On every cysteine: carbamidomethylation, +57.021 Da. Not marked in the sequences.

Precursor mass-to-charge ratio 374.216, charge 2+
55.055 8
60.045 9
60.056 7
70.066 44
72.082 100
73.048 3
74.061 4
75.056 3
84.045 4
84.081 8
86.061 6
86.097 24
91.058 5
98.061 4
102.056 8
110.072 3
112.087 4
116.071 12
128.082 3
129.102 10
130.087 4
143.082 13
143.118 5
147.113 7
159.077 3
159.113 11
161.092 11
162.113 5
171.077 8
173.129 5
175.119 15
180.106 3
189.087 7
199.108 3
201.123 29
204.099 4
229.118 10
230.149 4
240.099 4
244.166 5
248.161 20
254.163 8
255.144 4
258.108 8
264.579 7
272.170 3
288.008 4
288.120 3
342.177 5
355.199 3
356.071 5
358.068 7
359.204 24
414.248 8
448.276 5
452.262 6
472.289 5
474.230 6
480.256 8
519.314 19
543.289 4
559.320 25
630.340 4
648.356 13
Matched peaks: {"y1": 147.113, "y2": 248.161, "y4": 448.276, "y5": 519.314, "y6": 648.356, "b2": 229.118, "y1-H2O": 129.102, "y1-NH3": 130.087, "y2-H2O": 230.149, "y6-H2O": 630.340, "a2": 201.123, "internal EAS": 288.120, "immonium S": 60.045, "immonium V": 72.082, "immonium T": 74.061, "immonium E-H2O": 84.045, "immonium K-NH3": 84.081, "immonium L/I": 86.097, "immonium E": 102.056}
Best candidate: VEASITK (99%)
Mods: none | Calculated mass: 746.4174 Da | Bonds covered: 5 of 6 | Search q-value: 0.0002

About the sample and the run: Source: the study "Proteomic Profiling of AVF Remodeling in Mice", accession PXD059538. The specimen is from Mus musculus. Recorded for this sample: material: inferior vena cava tissue; time: postoperative day 7. Proteins were digested with trypsin. The data come from Q Exactive HF.